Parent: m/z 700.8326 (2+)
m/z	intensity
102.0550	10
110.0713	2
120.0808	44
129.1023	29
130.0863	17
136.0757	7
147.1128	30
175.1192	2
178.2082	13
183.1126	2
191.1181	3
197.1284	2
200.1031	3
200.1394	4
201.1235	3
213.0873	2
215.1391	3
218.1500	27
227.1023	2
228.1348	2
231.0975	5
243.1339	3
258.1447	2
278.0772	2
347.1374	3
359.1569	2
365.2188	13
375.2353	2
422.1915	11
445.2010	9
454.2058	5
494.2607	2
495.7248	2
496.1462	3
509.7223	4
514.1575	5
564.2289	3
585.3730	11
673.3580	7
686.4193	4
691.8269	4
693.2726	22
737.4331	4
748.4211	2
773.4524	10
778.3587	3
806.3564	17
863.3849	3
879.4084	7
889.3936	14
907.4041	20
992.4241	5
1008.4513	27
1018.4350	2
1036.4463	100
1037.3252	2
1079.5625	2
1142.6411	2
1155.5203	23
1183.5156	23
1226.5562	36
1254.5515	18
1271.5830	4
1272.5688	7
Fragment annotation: 147.1128 = y1+ +K; 218.1500 = y2+ +A; 365.2188 = y3+ +F; 494.2607 = y4+ +E; 1018.4350 = y8+; 509.7223 = y8++; 907.4041 = b7+; 454.2058 = b7++; 1036.4463 = b8+ +E; 1183.5156 = b9+ +F; 1254.5515 = b10+ +A; 129.1023 = y1-H2O+; 130.0863 = y1-NH3+; 200.1394 = y2-H2O+; 201.1235 = y2-NH3+; 889.3936 = b7-H2O+; 445.2010 = b7-H2O++; 1008.4513 = a8+; 1155.5203 = a9+; 1226.5562 = a10+; 691.8269 = prec-H2O++; 102.0550 = immonium E; 120.0808 = immonium F
Candidate: [Acetyl]-KLVN[Deamidated]EVT[Phospho]EFAK, probability 0.70; [Acetyl]-KLVNEVT[Phospho]EFAK selected as M+1, probability 0.20
Measured neutral mass: 1399.651 Da

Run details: Organism of origin: Borreliella burgdorferi. Experimental condition: run type: fraction series; strain: B31-5A4; extract: total proteome, high pH reversed-phase fractionation; fraction: fraction 1.